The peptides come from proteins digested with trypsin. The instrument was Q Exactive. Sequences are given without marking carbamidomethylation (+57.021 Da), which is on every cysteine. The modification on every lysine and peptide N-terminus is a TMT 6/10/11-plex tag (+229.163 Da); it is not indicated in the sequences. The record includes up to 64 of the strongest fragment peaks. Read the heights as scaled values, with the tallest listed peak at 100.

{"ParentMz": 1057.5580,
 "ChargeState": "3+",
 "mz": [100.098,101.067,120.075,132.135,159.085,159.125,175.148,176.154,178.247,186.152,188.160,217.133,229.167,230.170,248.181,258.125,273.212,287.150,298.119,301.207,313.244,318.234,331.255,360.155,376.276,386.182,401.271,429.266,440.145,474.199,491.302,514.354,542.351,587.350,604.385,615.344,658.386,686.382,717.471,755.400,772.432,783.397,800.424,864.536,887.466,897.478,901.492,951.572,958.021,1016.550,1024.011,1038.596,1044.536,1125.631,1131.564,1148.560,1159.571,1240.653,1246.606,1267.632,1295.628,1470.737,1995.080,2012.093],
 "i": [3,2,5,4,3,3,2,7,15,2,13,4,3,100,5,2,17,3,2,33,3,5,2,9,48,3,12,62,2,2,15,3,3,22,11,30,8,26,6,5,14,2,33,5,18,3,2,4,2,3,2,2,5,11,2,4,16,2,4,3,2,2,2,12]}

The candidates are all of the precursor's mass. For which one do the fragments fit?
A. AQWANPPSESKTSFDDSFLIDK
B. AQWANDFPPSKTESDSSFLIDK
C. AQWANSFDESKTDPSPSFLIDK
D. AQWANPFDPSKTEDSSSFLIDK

D - AQWANPFDPSKTEDSSSFLIDK.

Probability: 99%
Interpreted peaks:
  376.276 y1
  491.302 y2
  604.385 y3
  717.471 y4
  864.536 y5
  951.572 y6
  1038.596 y7
  1125.631 y8
  1240.653 y9
  1470.737 y11
  958.021 y13++
  2012.093 y14
  301.207 b1
  429.266 b2
  615.344 b3
  686.382 b4
  800.424 b5
  897.478 b6
  1044.536 b7
  1159.571 b8
  901.492 b12++
  1995.080 y14-NH3
  783.397 b5-NH3
  273.212 a1
  401.271 a2
  587.350 a3
  658.386 a4
  772.432 a5
  1016.550 a7
  258.125 internal-WA
  360.155 internal-PFD
  386.182 internal-QWA
  474.199 internal-NPFD
  542.351 internal-PSK
  887.466 internal-PSKTED
  230.170 whole tag